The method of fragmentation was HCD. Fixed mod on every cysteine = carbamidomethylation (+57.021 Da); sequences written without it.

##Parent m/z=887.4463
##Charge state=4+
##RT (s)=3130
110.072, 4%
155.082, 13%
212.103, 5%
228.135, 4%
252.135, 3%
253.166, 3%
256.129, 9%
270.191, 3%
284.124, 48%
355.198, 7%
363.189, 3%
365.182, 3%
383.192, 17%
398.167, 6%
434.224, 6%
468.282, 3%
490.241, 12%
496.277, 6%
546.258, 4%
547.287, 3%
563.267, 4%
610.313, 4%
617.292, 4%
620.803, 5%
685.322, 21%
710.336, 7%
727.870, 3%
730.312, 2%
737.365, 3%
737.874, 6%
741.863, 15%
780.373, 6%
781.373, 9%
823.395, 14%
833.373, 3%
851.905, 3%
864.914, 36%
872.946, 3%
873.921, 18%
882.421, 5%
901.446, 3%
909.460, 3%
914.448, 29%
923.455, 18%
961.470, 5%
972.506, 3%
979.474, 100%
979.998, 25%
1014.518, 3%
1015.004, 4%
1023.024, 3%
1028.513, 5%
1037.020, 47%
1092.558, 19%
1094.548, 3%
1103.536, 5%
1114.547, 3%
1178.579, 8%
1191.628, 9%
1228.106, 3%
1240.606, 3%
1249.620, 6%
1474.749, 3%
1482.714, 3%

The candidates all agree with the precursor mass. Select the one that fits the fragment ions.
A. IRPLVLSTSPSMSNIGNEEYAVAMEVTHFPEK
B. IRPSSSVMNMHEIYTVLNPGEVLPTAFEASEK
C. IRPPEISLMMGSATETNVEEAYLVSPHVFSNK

Answer: B

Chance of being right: 0.99
Fragment matches: 979.474 y9, 284.124 int PGE, 1037.020 b18^2, 864.914 b15-18^2, 914.448 b16-18^2, 979.998 b17^2, 685.322 b12^2, 1092.558 y10, 923.455 b16^2, 873.921 b15^2, 383.192 int PGEV, 741.863 b13^2, 823.395 b14^2, 155.082 int PG, 490.241 y9^2, 1191.628 y11, 781.373 y7, 1178.579 b21^2, 710.336 y6, 434.224 y4, 398.167 int NPGE, 737.874 y14^2, 496.277 int PGEVL, 882.421 y8, 961.470 y9-18, 1103.536 b10, 1028.513 b18-17^2, 620.803 b11^2, 212.103 int NP, 563.267 y5, 546.258 int PTAFE, 228.135 int LN, 617.292 int PTAFEA, 110.072 imm. H, 1228.106 b22^2, 1474.749 y14, 270.191 b2, 363.189 y3, 253.166 b2-17, 1240.606 b11, 1482.714 b13